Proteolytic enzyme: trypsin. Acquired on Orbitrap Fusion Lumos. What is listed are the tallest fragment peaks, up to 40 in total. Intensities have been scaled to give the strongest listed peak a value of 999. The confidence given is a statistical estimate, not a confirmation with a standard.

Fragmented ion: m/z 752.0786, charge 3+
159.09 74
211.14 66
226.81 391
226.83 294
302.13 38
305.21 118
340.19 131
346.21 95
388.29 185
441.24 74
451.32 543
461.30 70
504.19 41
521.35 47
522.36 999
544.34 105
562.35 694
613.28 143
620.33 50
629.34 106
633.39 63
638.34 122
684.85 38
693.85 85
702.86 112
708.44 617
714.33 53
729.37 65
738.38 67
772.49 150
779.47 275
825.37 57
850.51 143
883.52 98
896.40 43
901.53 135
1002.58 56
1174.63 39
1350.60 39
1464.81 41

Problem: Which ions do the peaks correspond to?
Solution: {"y1": 451.32, "y2": 522.36, "y3": 708.44, "y4": 779.47, "y5": 850.51, "b2": 562.35, "b4": 772.49, "b5": 901.53, "b6": 1002.58, "b8": 1174.63, "b9++": 638.34, "b10++": 702.86, "b11++": 738.38, "y3-NH3++": 346.21, "b2-H2O": 544.34, "b5-H2O": 883.52, "b9-H2O++": 629.34, "b10-H2O++": 693.85, "b11-H2O++": 729.37, "int. PL": 211.14, "int. TEA": 302.13, "int. PLE": 340.19, "int. PLET": 441.24, "int. PLETGD": 613.28, "imm(W)": 159.09, "tag ion": 305.21}

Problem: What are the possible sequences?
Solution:
- EK[+304.2071]PLETGDTEAAWAK[+304.2071]	99%